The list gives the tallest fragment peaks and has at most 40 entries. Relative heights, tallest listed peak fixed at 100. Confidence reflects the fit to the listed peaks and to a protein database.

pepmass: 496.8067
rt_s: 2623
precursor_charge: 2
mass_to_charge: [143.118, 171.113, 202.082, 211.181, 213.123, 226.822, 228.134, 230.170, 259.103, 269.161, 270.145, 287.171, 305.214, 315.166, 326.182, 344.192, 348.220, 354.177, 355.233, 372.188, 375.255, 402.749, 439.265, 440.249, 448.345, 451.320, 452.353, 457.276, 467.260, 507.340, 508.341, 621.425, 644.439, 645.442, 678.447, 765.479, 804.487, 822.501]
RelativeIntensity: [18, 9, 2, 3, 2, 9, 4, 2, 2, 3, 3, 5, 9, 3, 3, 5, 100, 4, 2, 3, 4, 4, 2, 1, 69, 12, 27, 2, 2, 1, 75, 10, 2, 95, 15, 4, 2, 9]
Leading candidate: GIGSGLGK[+304.2071] 0.99
Calculated monoisotopic mass: 991.5987 Da | Error: +0.2 ppm | Matched intensity: 37% | Bond coverage: 6 of 7 | Observed mass: 991.599 Da | Stretches of unproven order: G1-I2
Peak identities: 143.118 (a2), 171.113 (b2), 202.082 (internal GSG), 228.134 (b3), 287.171 (a4), 305.214 (intact tag), 315.166 (b4), 344.192 (a5), 354.177 (b5-H2O), 372.188 (b5), 402.749 (y6-H2O(2+)), 451.320 (y1), 467.260 (b6-H2O), 508.341 (y2), 621.425 (y3), 678.447 (y4), 765.479 (y5), 804.487 (y6-H2O), 822.501 (y6)

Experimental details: Digestion: trypsin. The mass spectrometer used for acquisition was Orbitrap Fusion Lumos.